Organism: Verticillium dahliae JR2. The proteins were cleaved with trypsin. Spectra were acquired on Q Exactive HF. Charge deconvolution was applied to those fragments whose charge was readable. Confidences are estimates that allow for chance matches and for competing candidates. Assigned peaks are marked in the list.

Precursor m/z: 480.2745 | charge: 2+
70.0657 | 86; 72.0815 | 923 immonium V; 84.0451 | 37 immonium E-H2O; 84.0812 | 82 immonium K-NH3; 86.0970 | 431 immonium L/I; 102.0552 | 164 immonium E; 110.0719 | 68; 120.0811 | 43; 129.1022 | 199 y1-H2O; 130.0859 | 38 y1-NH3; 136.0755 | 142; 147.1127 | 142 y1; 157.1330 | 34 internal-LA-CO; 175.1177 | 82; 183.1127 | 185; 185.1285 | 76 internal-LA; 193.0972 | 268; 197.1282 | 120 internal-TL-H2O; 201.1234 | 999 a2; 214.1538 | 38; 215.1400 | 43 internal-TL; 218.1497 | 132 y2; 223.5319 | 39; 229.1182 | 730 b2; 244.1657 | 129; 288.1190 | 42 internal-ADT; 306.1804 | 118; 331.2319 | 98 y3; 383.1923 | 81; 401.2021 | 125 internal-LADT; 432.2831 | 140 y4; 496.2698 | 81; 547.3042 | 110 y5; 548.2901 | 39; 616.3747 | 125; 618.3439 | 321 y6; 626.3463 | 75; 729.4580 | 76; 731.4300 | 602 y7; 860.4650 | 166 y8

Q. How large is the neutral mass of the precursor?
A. Computed: 958.534 Da. Method: (m/z − 1.00728) × 2.

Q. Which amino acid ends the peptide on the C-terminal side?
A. Lysine [K].

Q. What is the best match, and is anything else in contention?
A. VELADTLAK
Confidence: 99%
Alternatives: none

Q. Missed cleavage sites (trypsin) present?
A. No site was missed.

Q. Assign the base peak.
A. What appears at m/z 201.1234 is a2, namely the first 2 residues (VE), charge 1+, minus CO.